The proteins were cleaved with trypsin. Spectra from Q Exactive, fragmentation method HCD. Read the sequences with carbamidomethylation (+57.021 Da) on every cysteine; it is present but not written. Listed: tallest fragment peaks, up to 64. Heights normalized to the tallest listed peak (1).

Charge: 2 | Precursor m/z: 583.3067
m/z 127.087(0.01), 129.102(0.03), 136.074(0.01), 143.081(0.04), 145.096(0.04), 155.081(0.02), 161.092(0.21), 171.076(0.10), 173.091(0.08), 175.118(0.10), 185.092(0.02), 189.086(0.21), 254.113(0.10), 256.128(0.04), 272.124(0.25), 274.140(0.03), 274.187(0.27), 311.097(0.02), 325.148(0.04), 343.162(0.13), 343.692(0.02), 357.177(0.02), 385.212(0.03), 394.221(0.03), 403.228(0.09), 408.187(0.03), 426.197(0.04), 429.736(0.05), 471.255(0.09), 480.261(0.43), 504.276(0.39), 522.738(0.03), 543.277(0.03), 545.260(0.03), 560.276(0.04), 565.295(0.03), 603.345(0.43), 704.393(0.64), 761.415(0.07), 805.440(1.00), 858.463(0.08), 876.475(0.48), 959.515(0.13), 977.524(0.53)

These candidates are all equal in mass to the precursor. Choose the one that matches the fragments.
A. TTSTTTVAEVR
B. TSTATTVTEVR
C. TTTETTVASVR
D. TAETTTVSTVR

Which one? B, TSTATTVTEVR.

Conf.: firm, 99%
Peak assignments: y1 at 175.12; y2 at 274.19; y3 at 403.23; y4 at 504.28; y5 at 603.35; y6 at 704.39; y7 at 805.44; y8 at 876.48; y9 at 977.52; b2 at 189.09; y6-H2O²⁺ at 343.69; y7-H2O²⁺ at 394.22; y8-H2O at 858.46; y8-H2O²⁺ at 429.74; y9-H2O at 959.52; y9-H2O²⁺ at 480.26; b2-H2O at 171.08; b3-H2O at 272.12; b4-H2O at 343.16; b6-H2O at 545.26; a2 at 161.09; int. TA-CO at 145.10; int. TA-H2O at 155.08; int. TA at 173.09; int. TAT-H2O at 256.13; int. TAT at 274.14